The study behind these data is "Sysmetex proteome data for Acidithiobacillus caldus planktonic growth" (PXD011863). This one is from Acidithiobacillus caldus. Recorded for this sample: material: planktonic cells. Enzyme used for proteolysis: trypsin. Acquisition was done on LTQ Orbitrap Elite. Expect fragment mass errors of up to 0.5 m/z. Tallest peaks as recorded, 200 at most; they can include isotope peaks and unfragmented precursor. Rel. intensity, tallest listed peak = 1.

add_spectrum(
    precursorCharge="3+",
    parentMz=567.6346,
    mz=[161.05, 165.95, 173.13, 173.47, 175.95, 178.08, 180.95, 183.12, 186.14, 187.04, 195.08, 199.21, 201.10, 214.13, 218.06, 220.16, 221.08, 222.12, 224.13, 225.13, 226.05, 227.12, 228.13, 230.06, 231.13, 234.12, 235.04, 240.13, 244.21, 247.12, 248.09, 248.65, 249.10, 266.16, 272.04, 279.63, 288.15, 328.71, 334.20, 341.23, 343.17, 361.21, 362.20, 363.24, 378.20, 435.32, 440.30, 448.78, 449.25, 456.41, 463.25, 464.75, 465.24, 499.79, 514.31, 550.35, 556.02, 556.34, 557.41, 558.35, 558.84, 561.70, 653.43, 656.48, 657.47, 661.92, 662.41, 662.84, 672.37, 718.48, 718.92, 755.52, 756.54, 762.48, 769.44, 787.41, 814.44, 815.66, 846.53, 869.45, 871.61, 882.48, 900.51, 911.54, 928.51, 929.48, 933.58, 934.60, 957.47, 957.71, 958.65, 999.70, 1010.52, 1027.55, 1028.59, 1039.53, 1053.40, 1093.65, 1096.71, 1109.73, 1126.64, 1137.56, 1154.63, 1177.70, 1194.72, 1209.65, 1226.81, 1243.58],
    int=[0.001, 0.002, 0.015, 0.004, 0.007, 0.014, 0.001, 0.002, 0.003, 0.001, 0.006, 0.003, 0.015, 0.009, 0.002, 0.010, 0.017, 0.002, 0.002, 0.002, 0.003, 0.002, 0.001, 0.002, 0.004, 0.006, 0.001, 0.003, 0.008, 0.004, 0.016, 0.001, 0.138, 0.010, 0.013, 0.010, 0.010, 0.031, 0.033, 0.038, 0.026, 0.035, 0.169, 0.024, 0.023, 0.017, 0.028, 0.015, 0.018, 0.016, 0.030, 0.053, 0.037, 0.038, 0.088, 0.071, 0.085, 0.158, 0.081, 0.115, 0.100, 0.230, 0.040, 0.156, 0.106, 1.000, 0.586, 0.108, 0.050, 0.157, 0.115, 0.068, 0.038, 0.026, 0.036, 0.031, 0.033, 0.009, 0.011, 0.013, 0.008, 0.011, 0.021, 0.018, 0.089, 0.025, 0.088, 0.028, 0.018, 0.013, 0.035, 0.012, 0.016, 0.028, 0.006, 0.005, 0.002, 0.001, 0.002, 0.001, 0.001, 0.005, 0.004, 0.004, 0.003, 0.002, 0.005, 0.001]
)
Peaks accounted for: 341.23 (y3 +GHK), 440.30 (y4 +V), 814.44 (y7 +ENM), 928.51 (y8 +N), 464.75 (y8(2+)), 1027.55 (y9 +V), 514.31 (y9(2+)), 661.92 (y12(2+) +PVV), 718.48 (y13(2+) +I), 249.10 (b2-NH3), 361.21 (b3-H2O), 362.20 (b3-NH3), 558.35 (b5-NH3), 656.48 (b6-H2O), 755.52 (b7-H2O), 378.20 (b7-H2O(2+)), 499.79 (b9-H2O(2+)), 561.70 (p-H2O(3+)), 363.24 (b3-NH3 13C), 756.54 (b7-H2O 13C), 929.48 (y8 13C), 1028.59 (y9 13C)
Matches: {"QHIPVVVNENMVGHK": "confident"}
Molecular formula: C74H121N23O21S; Monoisotopic mass: 1699.8828 Da; Bonds covered: 7 of 14; Source protein: Small ribosomal subunit protein uS19 (rpsS, A0A1E7YTS2)